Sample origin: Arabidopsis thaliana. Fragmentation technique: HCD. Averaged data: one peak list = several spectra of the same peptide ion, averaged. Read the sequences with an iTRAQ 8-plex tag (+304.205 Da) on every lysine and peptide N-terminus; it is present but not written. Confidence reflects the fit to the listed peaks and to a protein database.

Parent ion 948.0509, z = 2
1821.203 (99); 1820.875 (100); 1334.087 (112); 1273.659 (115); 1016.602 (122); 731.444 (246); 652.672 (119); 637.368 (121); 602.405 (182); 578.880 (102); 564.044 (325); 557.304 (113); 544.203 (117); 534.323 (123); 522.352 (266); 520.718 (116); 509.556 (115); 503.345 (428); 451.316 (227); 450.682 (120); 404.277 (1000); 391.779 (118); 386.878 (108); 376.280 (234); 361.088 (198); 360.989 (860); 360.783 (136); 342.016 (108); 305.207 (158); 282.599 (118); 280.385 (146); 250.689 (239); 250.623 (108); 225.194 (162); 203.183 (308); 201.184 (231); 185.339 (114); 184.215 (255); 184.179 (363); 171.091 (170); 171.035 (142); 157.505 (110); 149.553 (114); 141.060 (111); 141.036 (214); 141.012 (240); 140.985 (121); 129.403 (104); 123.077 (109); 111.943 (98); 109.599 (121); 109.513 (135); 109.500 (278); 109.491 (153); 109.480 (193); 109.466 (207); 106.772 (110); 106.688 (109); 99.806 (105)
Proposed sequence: VVVELGDEIDAK, 99%
Mods: only the fixed ones; Monoisotopic mass: 1894.0873 Da; Bond coverage: 8 of 11; Protein: Trigger factor-like protein TIG, Chloroplastic (TIG, Q8S9L5); Position in protein: 232-243; Residues whose order the peaks leave open: L5-D7, E8-I9
What each peak is: 305.21 [tag ion]; 376.28 [a1+]; 404.28 [b1+]; 451.32 [y1+]; 503.35 [b2+]; 522.35 [y2+]; 602.41 [b3+]; 637.37 [y3+]; 731.44 [b4+]; 1016.60 [b7+]